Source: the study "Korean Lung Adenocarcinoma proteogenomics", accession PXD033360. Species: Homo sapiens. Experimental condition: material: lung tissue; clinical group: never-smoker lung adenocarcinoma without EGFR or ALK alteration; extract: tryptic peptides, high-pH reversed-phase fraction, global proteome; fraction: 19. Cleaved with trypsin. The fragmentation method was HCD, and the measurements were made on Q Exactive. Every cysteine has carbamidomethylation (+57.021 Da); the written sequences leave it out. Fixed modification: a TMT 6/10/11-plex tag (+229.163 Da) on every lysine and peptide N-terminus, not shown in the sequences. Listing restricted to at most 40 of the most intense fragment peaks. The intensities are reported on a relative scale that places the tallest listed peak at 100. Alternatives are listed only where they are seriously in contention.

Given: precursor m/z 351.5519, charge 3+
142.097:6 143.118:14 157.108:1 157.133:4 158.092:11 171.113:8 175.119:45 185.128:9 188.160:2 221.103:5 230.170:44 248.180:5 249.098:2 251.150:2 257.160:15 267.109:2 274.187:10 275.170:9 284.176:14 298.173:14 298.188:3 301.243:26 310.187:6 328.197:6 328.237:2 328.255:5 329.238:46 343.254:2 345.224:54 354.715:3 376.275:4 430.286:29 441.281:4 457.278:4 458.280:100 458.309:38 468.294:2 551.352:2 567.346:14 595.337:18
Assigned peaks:
b2 458.28
y3 345.22
b1 329.24
y1 175.12
tag ion 230.17
y4 458.31
a2 430.29
a1 301.24
b3 595.34
y2-NH3 257.16
int. AV-CO 143.12
b3(2+) 298.17
a3 567.35
y1-NH3 158.09
y2 274.19
int. LA 185.13
int. AV 171.11
y3-NH3 328.20
y4-NH3 441.28
int. LA-CO 157.13
b4(2+) 354.72
y5(2+) 298.19
int. EH-H2O 249.10
int. EH 267.11
int. HL 251.15
y1-H2O 157.11
Proposed sequence: VEHLAVR
Reliability: high, 99%
Next best: none in contention
Monoisotopic mass: 1051.6341 Da | Mass error: -0.2 ppm | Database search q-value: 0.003 | Neutral mass: 1051.634 Da | Residues the ladder does not order: none